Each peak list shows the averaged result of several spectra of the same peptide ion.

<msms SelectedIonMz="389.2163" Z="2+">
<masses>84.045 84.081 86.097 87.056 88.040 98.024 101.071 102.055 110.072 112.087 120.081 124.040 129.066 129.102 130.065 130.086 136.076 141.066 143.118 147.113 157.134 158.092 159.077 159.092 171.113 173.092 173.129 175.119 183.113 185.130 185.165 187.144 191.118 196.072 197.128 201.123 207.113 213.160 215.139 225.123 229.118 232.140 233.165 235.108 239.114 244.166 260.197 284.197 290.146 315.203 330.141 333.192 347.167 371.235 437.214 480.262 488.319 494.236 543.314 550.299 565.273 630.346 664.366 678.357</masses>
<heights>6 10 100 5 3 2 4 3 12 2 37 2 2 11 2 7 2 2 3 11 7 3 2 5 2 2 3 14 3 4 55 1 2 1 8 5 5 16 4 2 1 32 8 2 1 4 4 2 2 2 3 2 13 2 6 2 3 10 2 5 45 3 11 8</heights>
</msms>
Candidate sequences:
- VIAFN[+0.9840]GR: very high
Mods: deamidation on N5; Theoretical neutral mass: 776.4181 Da; Intensity explained: 65%; Bonds covered: 6 of 6; Protein match: Esterase YpfH (ypfH, P76561); Stretches of unproven order: none
Explained peaks:
  175.119 y1
  232.140 y2
  347.167 y3
  494.236 y4
  565.273 y5
  678.357 y6
  213.160 b2
  284.197 b3
  158.092 y1-17
  330.141 y3-17
  185.165 a2
  157.134 internal-IA-28
  185.130 internal-IA
  86.097 immonium L/I
  112.087 immonium R-17
  120.081 immonium F

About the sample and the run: The sample was obtained from Escherichia coli. MS2 fragmentation method: HCD.